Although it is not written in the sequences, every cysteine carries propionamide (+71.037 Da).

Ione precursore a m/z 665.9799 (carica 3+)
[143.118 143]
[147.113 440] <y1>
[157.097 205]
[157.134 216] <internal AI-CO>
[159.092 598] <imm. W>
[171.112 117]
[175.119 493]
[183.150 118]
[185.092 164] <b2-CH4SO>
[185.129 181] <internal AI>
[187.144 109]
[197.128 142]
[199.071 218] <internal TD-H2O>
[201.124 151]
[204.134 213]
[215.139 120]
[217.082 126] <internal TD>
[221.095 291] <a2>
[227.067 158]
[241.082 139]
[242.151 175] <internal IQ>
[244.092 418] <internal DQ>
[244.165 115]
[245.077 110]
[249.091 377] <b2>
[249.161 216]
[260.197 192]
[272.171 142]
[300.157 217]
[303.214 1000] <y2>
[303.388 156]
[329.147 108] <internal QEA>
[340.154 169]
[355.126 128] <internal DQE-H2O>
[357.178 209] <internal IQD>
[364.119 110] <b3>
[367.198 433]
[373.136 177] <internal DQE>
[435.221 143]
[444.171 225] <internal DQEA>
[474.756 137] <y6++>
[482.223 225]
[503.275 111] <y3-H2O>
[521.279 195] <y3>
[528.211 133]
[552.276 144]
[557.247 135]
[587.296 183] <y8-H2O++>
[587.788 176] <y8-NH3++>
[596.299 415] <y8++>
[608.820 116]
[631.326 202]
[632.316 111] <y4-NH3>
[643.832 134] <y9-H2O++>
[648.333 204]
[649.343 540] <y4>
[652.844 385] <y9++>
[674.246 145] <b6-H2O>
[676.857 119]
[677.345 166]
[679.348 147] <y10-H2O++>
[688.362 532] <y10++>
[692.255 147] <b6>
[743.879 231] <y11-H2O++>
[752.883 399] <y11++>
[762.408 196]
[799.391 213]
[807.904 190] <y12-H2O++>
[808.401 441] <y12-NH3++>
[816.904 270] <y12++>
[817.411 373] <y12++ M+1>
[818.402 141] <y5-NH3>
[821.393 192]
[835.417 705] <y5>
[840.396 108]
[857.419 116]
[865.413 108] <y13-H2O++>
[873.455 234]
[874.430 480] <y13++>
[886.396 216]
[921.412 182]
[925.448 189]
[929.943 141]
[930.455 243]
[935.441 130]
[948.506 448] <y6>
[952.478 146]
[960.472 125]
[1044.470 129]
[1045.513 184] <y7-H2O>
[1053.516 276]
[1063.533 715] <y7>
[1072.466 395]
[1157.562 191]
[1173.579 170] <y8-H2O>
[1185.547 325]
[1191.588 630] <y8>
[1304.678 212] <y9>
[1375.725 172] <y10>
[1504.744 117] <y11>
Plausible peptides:
* M(+15.99)TDQEAIQDLWQW(+31.99)RK (90%)
Mods: oxidation on M1 and dioxidation on W13; Elemental formula: C86H130N24O29S; Monoisotopic mass: 1994.9156 Da; Precursor error: +1.1 ppm; Bond coverage: 13 of 14; From protein: Nucleophosmin (NPM1, P06748); Position in protein: 278-292; Organism: Homo sapiens; Measured neutral mass: 1994.918 Da; Stretches of unproven order: M1-T2

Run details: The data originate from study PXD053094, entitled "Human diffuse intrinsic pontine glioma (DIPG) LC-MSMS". The sample was taken from Homo sapiens. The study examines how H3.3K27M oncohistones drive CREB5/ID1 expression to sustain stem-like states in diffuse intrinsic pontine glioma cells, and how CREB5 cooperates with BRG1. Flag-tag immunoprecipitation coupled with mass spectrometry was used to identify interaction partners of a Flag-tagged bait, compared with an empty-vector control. Sample details: material: anti-Flag immunoprecipitate from whole-cell lysate; extract: Flag affinity pull-down, SDS-PAGE gel bands. enzyme=trypsin. The fragmentation method was HCD, and the measurements were made on Q Exactive HF.